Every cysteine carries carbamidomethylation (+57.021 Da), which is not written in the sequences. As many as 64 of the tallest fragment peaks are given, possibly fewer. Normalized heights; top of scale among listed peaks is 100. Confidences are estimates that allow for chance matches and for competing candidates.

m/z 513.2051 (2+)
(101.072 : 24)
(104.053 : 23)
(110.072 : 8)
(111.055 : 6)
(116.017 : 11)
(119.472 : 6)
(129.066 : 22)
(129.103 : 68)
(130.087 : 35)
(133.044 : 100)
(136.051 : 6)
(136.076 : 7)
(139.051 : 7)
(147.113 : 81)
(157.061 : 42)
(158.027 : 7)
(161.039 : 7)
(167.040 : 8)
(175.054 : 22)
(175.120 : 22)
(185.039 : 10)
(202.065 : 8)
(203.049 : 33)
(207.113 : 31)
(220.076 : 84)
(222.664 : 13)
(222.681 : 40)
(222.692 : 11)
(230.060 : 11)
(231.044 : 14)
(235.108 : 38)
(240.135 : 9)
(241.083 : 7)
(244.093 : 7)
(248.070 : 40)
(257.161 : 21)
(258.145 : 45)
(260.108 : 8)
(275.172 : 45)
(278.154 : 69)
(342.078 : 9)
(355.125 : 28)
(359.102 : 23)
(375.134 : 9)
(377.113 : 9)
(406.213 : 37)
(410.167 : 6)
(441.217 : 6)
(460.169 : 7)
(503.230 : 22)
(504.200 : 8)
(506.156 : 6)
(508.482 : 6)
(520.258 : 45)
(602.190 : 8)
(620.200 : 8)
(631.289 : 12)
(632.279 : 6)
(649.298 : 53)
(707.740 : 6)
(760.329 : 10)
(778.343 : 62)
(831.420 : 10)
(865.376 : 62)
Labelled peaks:
y1 +K 147.11
y2 +Q 275.17
y3 +M 406.21
y4 +N 520.26
y5 +E 649.30
y6 +E 778.34
y7 +S 865.38
b2 +CS 248.07
b3 +E 377.11
b4 +E 506.16
b5 +N 620.20
y1-H2O 129.10
y1-NH3 130.09
y2-H2O 257.16
y2-NH3 258.15
y4-NH3 503.23
y5-H2O 631.29
y5-NH3 632.28
y6-H2O 760.33
b2-H2O 230.06
b3-H2O 359.10
b5-H2O 602.19
a1 133.04
a2 220.08
precursor-H2O 2+ 504.20
int EN 244.09
int MQ 260.11
int ENM 375.13
int SEEN 460.17
imm(Q) 101.07
imm(M) 104.05
Ranking:
1) CSEENMQK (very strong, 99%)
Mods: only the fixed ones
Error: +0.3 ppm
Share of listed intensity explained: 65%
Protein: Leucine-rich PPR motif-containing protein, mitochondrial (LRPPRC, P42704)
Residues: 690-697
Organism: Homo sapiens

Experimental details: Source organism: Homo sapiens. Fragmentation technique: HCD.